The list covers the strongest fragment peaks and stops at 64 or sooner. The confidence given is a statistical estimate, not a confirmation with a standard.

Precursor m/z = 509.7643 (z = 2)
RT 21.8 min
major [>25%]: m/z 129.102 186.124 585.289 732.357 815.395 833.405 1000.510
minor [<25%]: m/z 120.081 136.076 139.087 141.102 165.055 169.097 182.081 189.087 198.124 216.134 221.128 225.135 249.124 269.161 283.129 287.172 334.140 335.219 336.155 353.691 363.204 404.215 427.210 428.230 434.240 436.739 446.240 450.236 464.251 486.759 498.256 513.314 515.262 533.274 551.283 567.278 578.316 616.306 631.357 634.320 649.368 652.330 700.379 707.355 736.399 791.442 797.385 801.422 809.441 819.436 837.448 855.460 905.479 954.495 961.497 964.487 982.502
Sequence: GKTFSKSTY
Estimated probability: 99%
Other contenders: none close
Modifications: none
Formula: C46H71N11O15
Protein match: Zinc finger protein 805 (ZNF805, Q5CZA5)
Protein positions: 237-245
Taxon: Homo sapiens
Annotation:
* 182.081 = y1 +Y
* 283.129 = y2 +T
* 498.256 = y4 +KS
* 585.289 = y5 +S
* 732.357 = y6 +F
* 833.405 = y7 +T
* 961.497 = y8 +K
* 186.124 = b2 +GK
* 287.172 = b3 +T
* 434.240 = b4 +F
* 649.368 = b6 +SK
* 736.399 = b7 +S
* 837.448 = b8 +T
* 567.278 = y5-H2O
* 815.395 = y7-H2O
* 169.097 = b2-NH3
* 269.161 = b3-H2O
* 631.357 = b6-H2O
* 819.436 = b8-H2O
* 189.087 = internal-ST
* 198.124 = internal-SK-H2O
* 216.134 = internal-SK
* 221.128 = internal-TF-CO
* 249.124 = internal-TF
* 336.155 = internal-TFS
* 363.204 = internal-FSK
* 404.215 = internal-SKST
* 450.236 = internal-FSKS
* 464.251 = internal-KTFS
* 120.081 = immonium F
* 136.076 = immonium Y

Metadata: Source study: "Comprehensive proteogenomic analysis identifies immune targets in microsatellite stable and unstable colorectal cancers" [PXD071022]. Sample species: Homo sapiens. Experimental condition: material: primary tumor tissue (colon); clinical group: colorectal adenocarcinoma; extract: HLA class I peptides (W6/32 immunoprecipitation). There was no protease digestion in this experiment. The spectra were recorded on Orbitrap Ascend.